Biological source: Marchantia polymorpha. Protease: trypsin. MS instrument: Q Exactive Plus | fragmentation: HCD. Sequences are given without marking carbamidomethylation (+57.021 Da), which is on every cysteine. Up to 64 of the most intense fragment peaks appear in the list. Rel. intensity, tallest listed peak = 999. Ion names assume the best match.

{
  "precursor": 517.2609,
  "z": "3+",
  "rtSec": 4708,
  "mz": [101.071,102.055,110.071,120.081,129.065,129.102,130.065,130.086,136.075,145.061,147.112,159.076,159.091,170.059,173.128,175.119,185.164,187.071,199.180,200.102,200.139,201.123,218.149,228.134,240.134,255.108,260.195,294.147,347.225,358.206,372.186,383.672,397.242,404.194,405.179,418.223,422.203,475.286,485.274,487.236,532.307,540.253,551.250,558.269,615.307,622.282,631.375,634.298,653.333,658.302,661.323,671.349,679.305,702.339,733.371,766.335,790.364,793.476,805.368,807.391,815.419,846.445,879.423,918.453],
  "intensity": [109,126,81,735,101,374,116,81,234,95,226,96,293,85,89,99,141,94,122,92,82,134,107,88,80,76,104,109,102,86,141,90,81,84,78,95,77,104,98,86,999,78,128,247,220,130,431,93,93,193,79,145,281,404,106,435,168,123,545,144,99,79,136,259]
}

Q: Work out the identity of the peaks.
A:
y1 +K: 147.112
y2 +M[Oxidation]: 294.147
y3 +Q: 422.203
y4 +E: 551.250
y5 +A: 622.282
y6 +G: 679.305
y7 +S: 766.335
y7(2+): 383.672
y8 +L: 879.423
b4: 487.236
b5 +A: 558.269
b6 +L: 671.349
y1-H2O: 129.102
y1-NH3: 130.086
y3-CH4SO: 358.206
y3-H2O: 404.194
y3-NH3: 405.179
y6-CH4SO: 615.307
y7-CH4SO: 702.339
y8-CH4SO: 815.419
b5-H2O: 540.253
b6-H2O: 653.333
int TAQA: 372.186
imm Q: 101.071
imm E: 102.055
imm W: 159.091

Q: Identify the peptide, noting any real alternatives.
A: WTAQALLSGAEQM[Oxidation]K
How sure: firm
Another precursor seems to contribute: KEDIDGFLVGGASLK (3+), giving y2 260.195, y3 347.225, y5 475.286, y6 532.307, y7 631.375, b6 658.302, b7 805.368, b8 918.453